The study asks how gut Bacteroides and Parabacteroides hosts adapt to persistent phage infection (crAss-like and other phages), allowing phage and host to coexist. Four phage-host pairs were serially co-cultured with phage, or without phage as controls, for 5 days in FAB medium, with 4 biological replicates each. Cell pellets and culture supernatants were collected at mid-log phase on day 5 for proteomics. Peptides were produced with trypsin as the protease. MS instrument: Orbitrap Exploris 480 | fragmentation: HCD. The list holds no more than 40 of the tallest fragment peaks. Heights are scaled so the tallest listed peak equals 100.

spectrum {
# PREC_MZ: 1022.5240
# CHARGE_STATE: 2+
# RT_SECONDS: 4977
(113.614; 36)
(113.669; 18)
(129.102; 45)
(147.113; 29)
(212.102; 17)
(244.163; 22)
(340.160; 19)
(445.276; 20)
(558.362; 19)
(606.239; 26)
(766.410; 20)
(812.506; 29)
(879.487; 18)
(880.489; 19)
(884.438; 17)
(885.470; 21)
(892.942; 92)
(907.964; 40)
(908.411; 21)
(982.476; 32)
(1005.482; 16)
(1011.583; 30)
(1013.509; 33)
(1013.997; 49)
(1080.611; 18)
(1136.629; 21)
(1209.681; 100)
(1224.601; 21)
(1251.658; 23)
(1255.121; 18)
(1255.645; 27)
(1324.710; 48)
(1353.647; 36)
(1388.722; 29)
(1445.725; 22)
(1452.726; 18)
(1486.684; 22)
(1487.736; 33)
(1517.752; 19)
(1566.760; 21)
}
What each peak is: 1013.997 precursor-NH3(2+), 129.102 y1-H2O, 1013.509 precursor-H2O(2+), 147.113 y1, 1388.722 y13, 1251.658 y12, 1486.684 b14, 1136.629 y11, 908.411 b8, 445.276 y4, 1517.752 y14, 558.362 y5
Call: GINELEHDGYSSAIINAIK - fairly high, 90%
Mods: none
Precursor error: +3.0 ppm
Intensity explained: 29%
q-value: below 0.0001
Protein match: Pyrroline-5-carboxylate reductase (proC, A0A6N2X8M3)
Protein positions: 236-254
Species: Bacteroides intestinalis
Observed mass: 2043.033 Da
Order not shown by the fragments: G1-L5, G9-I14, N16-I18